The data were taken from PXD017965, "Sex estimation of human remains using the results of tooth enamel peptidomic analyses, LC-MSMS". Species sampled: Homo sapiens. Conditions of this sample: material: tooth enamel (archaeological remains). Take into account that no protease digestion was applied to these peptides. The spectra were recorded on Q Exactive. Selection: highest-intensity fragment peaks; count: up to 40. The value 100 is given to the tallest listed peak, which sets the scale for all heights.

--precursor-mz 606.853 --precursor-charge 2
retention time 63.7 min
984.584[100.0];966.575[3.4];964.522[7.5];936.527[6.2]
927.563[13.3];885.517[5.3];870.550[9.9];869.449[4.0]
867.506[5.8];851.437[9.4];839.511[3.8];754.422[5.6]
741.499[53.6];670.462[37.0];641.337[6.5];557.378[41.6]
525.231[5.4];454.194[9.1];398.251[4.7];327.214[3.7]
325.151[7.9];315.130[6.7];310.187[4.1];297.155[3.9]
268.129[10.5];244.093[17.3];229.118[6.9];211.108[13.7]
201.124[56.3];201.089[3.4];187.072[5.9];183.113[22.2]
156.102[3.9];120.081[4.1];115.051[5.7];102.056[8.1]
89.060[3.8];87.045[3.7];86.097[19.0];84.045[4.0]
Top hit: EVGGEALGRLLV
Probability: 99%
Alternatives: none
Modifications: none | Molecular formula: C53H93N15O17 | Calculated mass: 1211.6874 Da | Share of listed intensity explained: 86% | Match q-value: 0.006
Peak annotations: 557.378 is y5; 670.462 is y6; 741.499 is y7; 870.550 is y8; 927.563 is y9; 984.584 is y10; 229.118 is b2; 869.449 is b9; 966.575 is y10-H2O; 211.108 is b2-H2O; 268.129 is b3-H2O; 325.151 is b4-H2O; 454.194 is b5-H2O; 525.231 is b6-H2O; 851.437 is b9-H2O; 964.522 is b10-H2O; 102.056 is a1; 201.124 is a2; 115.051 is int. GG; 187.072 is int. GE; 201.089 is int. EA; 244.093 is int. GGE; 315.130 is int. GGEA; 327.214 is int. LGR; 398.251 is int. ALGR; 84.045 is E-H2O immonium; 86.097 is L/I immonium